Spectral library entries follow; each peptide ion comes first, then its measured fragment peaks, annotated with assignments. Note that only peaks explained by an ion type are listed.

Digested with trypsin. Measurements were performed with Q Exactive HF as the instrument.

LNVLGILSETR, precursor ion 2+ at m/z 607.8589
(1101.623,0.031) y10
(987.580,0.162) y9
(888.512,0.439) y8
(870.499,0.026) y8-H2O
(775.429,0.715) y7
(758.403,0.026) y7-NH3
(757.415,0.014) y7-H2O
(718.408,0.095) y6
(605.324,0.187) y5
(492.240,0.106) y4
(475.218,0.025) y4-NH3
(405.209,0.014) y3
(384.226,0.014) int. NVLG
(327.202,0.276) b3
(299.206,0.029) a3
(284.197,0.041) int. LGI
(276.166,0.160) y2
(259.141,0.047) y2-NH3
(228.134,1.000) b2
(214.118,0.056) int. NV
(213.159,0.034) int. VL
(211.108,0.112) b2-NH3
(201.123,0.052) int. LS
(200.139,0.076) a2
(186.123,0.064) int. NV-CO
(185.165,0.059) int. VL-CO
(183.113,0.102) int. LS-H2O
(175.119,0.144) y1
(173.128,0.028) int. LS-CO
(171.113,0.036) int. LG
(158.093,0.015) y1-NH3
(143.118,0.043) int. LG-CO
(102.055,0.025) imm(E)
(87.056,0.024) imm(N)
(86.097,0.790) imm(L/I)
(84.045,0.035) imm(E-H2O)
Estimated confidence: 0.99

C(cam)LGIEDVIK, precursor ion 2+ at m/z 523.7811
(773.437,0.247) y7
(670.284,0.023) b6-H2O
(603.333,0.088) y5
(474.292,0.063) y4
(415.182,0.135) int. GIED
(359.264,0.061) y3
(358.162,0.027) int. IED
(344.144,0.068) int. EDV
(331.142,0.116) b3
(300.153,0.031) int. GIE
(274.121,0.078) b2
(260.196,0.118) y2
(246.127,1.000) a2
(245.076,0.062) int. ED
(243.133,0.021) int. IE
(215.139,0.029) int. IE-CO
(213.159,0.025) int. VI
(185.164,0.046) int. VI-CO
(171.113,0.102) int. LG
(147.113,0.194) y1
(143.118,0.091) int. LG-CO
(133.043,0.253) a1
(130.086,0.111) y1-NH3
(129.102,0.146) y1-H2O
(102.055,0.026) imm(E)
(86.097,0.761) imm(L/I)
(84.081,0.105) imm(K-NH3)
(84.045,0.028) imm(E-H2O)
Estimated confidence: 0.99

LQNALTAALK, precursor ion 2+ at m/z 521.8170
(912.518,0.025) y9-NH3
(801.483,0.104) y8
(687.442,0.033) y7
(616.403,0.044) y6
(503.319,0.084) y5
(456.269,0.049) y9-H2O++
(402.271,0.045) y4
(400.217,0.015) int. NALT
(357.215,0.025) int. ALTA
(356.193,0.021) b3
(331.233,0.052) y3
(299.171,0.037) int. NAL
(260.196,0.053) y2
(244.130,0.030) int. TAA
(243.109,0.015) int. QN
(242.150,0.129) b2
(225.123,0.081) b2-NH3
(215.139,0.029) int. LT
(214.154,0.014) a2
(197.128,0.027) int. LT-H2O
(187.144,0.026) int. LT-CO
(186.087,0.024) int. NA
(185.128,0.023) int. AL
(158.093,0.022) int. NA-CO
(157.133,0.038) int. AL-CO
(147.113,0.099) y1
(130.086,0.051) y1-NH3
(129.102,0.090) y1-H2O
(101.071,0.034) imm(Q)
(87.056,0.022) imm(N)
(86.097,1.000) imm(L/I)
(84.081,0.060) imm(K-NH3)
(84.045,0.032) imm(Q-NH3)
Estimated confidence: 0.99

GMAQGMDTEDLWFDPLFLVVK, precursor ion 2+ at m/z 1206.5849
(1836.952,0.069) y15
(1491.830,0.092) y12
(1376.798,0.098) y11
(1263.714,0.266) y10
(1077.632,0.275) y9
(930.560,0.197) y8
(815.538,1.000) y7
(669.434,0.112) int. PLFLVV
(605.401,0.189) y5
(570.364,0.383) int. PLFLV
(473.241,0.134) int. FDPL
(471.296,0.409) int. PLFL
(461.149,0.087) int. DTED
(458.333,0.280) y4
(449.181,0.074) int. WFD
(445.182,0.063) b5
(432.155,0.141) int. QGMD
(428.159,0.088) b5-NH3
(388.166,0.071) b4
(360.228,0.099) int. FLV
(358.211,0.311) int. PLF
(346.122,0.087) int. DTE
(345.249,0.220) y3
(326.171,0.101) int. DPL
(317.126,0.107) int. QGM
(260.106,0.173) b3
(257.124,0.130) int. AQG
(246.181,0.248) y2
(189.069,0.383) b2
Estimated confidence: 0.99

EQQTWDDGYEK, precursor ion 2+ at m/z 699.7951
(1124.441,0.168) y9-NH3
(1013.422,0.325) y8
(912.370,0.355) y7
(726.294,0.615) y6
(611.266,0.491) y5
(496.241,0.604) y4
(469.203,0.091) b4-H2O
(439.218,0.170) y3
(368.154,0.297) b3-H2O
(276.154,0.231) y2
(258.144,0.379) y2-H2O
(258.107,0.187) b2
(240.097,1.000) b2-H2O
(230.113,0.180) a2
(159.092,0.449) imm(W)
(147.112,0.856) y1
(136.075,0.852) imm(Y)
(130.086,0.355) y1-NH3
(129.102,0.722) y1-H2O
(102.055,0.240) a1
(101.071,0.679) imm(Q)
Estimated confidence: 0.99